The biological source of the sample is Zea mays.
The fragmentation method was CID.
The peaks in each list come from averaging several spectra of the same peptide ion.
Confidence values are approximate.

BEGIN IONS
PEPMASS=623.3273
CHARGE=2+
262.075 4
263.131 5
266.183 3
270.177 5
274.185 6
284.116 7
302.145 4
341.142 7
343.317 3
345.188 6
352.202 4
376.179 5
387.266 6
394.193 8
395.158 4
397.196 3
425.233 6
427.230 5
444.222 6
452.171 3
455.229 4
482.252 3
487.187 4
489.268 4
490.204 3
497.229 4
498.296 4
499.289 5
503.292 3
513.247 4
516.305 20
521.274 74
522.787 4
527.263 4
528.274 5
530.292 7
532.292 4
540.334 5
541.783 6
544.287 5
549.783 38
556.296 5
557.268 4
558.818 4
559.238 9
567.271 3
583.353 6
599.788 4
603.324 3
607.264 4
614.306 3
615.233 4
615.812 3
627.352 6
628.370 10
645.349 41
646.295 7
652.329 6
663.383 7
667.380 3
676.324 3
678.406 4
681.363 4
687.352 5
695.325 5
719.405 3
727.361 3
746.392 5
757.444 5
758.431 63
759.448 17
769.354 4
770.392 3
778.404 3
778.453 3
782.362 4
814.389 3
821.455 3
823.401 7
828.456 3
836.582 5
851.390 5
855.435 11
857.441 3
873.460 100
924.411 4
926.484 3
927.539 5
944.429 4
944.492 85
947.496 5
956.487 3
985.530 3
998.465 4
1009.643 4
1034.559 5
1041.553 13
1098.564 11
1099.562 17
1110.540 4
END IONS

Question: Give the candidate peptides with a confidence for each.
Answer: {"FGPADIEELVR": "99%"}

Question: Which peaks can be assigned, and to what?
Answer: 873.460 y7+ | 944.492 y8+ | 521.274 y9++ | 758.431 y6+ | 645.349 y5+ | 549.783 y10++ | 516.305 y4+ | 759.448 y6+ iso1 | 1041.553 y9+ | 1098.564 y10+ | 855.435 y7-H2O+ | 284.116 int PAD | 341.142 int GPAD | 274.185 y2+ | 387.266 y3+ | 499.289 y4-NH3+ | 302.145 b3+ | 498.296 y4-H2O+ | 926.484 y8-H2O+ | 614.306 p-H2O++

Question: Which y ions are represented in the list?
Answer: y2, y3, y4, y5, y6, y7, y8, y9 and y10.

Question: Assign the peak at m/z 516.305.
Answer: m/z 516.305 is labelled y4+, which refers to the last 4 residues (ELVR), charge 1+.

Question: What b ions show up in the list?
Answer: b3.

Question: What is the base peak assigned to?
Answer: m/z 873.460 represents y7+, namely the last 7 residues (DIEELVR), charge 1+.